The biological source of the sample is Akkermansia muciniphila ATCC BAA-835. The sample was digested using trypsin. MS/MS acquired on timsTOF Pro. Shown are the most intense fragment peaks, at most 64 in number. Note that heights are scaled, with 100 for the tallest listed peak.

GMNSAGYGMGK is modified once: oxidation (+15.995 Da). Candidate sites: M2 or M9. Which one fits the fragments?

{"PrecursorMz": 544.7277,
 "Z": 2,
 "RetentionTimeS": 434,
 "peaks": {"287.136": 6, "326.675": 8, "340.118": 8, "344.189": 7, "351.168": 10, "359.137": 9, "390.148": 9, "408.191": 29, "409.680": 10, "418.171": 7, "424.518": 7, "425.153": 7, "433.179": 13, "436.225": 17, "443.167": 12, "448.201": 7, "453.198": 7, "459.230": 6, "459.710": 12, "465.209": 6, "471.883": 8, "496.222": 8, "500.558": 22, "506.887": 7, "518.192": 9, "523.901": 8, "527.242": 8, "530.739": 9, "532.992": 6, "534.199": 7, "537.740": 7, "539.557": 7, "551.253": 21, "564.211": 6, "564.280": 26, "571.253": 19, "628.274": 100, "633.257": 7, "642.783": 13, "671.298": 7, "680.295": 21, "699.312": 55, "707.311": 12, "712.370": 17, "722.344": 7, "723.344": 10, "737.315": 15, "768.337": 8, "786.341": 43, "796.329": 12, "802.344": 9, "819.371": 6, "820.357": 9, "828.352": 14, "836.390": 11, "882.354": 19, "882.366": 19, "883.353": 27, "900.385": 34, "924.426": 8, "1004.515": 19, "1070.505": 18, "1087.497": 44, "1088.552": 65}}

For y6 at 628.274, y7 at 699.312 and y8 at 786.341, M9 gives a match and placement on M2 gives none. So it is M9: GMNSAGYGM[+15.9949]GK.

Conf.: secure, 99%
Ion assignments:
344.189	y4-CH4SO
351.168	y3
408.191	y4
443.167	b5-H2O
564.280	y6-CH4SO
571.253	y5
628.274	y6
699.312	y7
722.344	y8-CH4SO
768.337	y8-H2O
786.341	y8
836.390	y9-CH4SO
882.366	y9-H2O
883.353	y9-NH3
900.385	y9